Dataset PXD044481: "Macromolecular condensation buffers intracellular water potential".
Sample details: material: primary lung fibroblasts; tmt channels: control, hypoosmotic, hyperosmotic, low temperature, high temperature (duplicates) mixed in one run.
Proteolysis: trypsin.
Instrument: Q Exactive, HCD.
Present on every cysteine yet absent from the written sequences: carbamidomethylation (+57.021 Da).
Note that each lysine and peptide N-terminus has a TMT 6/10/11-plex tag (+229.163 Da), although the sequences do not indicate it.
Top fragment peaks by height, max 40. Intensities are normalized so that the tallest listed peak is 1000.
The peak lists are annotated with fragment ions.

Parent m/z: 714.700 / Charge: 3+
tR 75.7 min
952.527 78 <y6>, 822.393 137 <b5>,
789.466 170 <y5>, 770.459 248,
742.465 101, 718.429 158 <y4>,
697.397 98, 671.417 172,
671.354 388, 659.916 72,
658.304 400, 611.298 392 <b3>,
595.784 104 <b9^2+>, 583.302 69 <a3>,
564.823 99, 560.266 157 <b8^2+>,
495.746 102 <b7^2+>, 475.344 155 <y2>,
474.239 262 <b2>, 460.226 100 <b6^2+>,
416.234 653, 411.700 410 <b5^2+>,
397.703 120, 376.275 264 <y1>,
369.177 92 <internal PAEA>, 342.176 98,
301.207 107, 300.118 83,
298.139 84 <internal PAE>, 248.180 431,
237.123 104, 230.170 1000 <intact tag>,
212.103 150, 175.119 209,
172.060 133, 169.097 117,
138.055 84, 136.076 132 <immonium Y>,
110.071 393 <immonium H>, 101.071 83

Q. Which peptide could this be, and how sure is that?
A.
#1 EDHPNPAEAYANEVK - confident

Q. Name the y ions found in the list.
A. y1, y2, y4, y5 and y6.

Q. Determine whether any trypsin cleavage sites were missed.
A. Missed sites: 0.

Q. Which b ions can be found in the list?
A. b2, b3, b5, b6, b7, b8 and b9.